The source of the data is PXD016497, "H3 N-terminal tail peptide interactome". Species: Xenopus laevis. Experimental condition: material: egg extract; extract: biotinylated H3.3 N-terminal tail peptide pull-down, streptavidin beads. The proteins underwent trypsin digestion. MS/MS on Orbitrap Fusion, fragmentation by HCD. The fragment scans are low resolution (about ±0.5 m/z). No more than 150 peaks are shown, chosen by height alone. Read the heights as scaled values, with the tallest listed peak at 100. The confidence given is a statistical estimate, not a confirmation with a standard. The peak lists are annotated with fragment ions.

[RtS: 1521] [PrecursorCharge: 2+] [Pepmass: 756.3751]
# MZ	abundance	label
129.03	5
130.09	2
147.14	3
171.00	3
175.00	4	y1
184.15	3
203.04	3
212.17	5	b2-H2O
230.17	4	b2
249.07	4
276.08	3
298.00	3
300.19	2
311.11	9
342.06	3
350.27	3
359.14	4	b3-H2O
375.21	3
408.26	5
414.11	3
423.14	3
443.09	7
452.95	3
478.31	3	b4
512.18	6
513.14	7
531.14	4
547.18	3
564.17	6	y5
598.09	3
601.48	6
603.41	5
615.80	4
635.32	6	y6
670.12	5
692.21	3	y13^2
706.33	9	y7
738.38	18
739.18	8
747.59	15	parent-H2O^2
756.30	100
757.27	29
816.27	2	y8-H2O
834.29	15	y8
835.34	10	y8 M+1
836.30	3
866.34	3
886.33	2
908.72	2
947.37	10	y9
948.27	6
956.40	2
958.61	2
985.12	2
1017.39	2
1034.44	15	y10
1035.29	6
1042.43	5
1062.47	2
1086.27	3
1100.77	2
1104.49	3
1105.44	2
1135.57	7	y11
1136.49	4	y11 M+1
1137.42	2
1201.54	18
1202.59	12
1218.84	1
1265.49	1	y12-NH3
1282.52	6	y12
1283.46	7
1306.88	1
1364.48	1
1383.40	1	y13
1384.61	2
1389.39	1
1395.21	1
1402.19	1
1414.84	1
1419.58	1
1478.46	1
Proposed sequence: QTFTSIQAASNTSR
Confidence: 99%
Molecular formula: C62H102N20O24; Mass error: -1.3 ppm; Explained intensity: 27%; Bond coverage: 10 of 13; From protein: MGC78924 protein (polr3e.L, Q6IP64); Location: 100-113; Species: Xenopus laevis